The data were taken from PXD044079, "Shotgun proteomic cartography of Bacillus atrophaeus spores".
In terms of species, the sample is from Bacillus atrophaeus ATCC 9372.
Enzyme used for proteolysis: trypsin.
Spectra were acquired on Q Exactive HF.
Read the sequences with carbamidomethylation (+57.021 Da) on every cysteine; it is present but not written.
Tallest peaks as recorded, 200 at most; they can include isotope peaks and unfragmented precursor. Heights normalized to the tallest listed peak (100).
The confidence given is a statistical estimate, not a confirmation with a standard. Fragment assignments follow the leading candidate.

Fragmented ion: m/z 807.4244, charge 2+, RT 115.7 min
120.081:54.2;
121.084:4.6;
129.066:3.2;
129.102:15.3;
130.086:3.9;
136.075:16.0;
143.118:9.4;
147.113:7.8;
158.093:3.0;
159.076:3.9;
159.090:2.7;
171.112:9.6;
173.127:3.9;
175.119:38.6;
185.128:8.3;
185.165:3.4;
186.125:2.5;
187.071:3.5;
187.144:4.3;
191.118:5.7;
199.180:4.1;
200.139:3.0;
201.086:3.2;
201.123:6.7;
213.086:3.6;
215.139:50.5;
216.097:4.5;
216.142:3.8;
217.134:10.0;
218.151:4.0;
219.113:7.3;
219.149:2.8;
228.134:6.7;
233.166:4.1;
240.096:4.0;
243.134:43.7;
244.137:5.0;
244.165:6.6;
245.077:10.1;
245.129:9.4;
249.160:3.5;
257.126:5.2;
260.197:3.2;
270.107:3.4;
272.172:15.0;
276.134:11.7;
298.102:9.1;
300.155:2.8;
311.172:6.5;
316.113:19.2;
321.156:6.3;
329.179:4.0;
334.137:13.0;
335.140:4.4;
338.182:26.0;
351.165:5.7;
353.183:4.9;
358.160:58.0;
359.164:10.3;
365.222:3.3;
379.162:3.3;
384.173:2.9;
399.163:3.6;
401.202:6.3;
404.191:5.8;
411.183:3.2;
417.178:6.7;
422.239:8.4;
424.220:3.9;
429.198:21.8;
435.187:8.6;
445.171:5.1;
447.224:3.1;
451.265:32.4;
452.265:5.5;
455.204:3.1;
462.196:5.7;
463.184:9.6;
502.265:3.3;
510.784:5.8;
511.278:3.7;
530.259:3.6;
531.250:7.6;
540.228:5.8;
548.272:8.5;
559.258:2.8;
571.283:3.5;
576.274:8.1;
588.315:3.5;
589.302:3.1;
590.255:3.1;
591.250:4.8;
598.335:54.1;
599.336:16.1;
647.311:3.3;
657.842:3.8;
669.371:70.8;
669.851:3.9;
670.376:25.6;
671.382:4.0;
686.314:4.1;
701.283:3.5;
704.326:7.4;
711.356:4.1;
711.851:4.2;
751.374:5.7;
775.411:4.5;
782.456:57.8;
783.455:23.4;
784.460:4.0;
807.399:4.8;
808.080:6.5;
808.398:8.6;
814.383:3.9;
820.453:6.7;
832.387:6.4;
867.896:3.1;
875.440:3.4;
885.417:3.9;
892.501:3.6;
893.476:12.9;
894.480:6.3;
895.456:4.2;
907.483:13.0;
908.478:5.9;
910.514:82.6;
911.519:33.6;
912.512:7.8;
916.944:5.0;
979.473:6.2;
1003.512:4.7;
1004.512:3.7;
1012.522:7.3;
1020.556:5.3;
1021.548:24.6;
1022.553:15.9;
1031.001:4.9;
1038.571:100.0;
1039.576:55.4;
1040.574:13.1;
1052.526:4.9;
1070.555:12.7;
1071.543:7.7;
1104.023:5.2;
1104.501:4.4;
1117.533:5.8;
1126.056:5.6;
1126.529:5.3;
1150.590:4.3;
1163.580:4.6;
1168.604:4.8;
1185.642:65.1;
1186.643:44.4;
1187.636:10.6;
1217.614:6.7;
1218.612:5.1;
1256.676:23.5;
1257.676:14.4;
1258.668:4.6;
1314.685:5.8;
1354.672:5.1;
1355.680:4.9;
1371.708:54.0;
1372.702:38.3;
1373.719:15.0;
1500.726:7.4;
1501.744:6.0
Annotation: 1038.571 y8, 910.514 y7, 669.371 y5, 1185.642 y9, 358.160 b3, 782.456 y6, 1039.576 y8 13C, 120.081 immonium F, 598.335 y4, 1371.708 y11, 215.139 a2, 1186.643 y9 13C, 243.134 b2, 175.119 y1, 1372.702 y11 13C, 911.519 y7 13C, 451.265 y3, 338.182 y2, 670.376 y5 13C, 1021.548 y8-NH3, 1256.676 y10, 783.455 y6 13C, 429.198 b4, 316.113 internal-EDA, 599.336 y4 13C, 136.075 immonium Y, 1022.553 y8-NH3 13C, 1257.676 y10 13C, 1040.574 y8 13C2, 334.137 internal-DAF, 276.134 internal-FQ, 1187.636 y9 13C2, 359.164 b3 13C, 245.077 internal-ED, 463.184 internal-EDAF, 298.102 internal-EDA-H2O, 185.128 internal-LA, 704.326 b6, 219.113 internal-AF, 832.387 b7, 321.156 y2-NH3, 401.202 a4, 404.191 internal-FQQ, 191.118 internal-AF-CO, 462.196 internal-DAFQ, 452.265 y3 13C, 257.126 internal-QQ, 1354.672 y11-NH3, 244.137 b2 13C, 1355.680 y11-NH3 13C, 1168.604 y9-NH3, 1163.580 b10, 121.084 immonium F 13C, 335.140 internal-DAF 13C, 686.314 b6-H2O, 784.460 y6 13C2, 671.382 y5 13C2, 159.076 internal-DA-CO, 424.220 internal-FLY, 216.142 a2 13C, 511.278 y8-NH3²⁺, 187.071 internal-DA, 411.183 b4-H2O, 158.093 y1-NH3
Matches:
1) IEDAFQQLAFLYR	0.90
Molecular formula: C76H112N18O21 | Share of listed intensity explained: 71% | Protein: UPF0637 protein BATR1942_05100 (BATR1942_05100, A0ABN3Z907) | Position in protein: 192-204 | Species: Bacillus atrophaeus | Precursor neutral mass: 1612.834 Da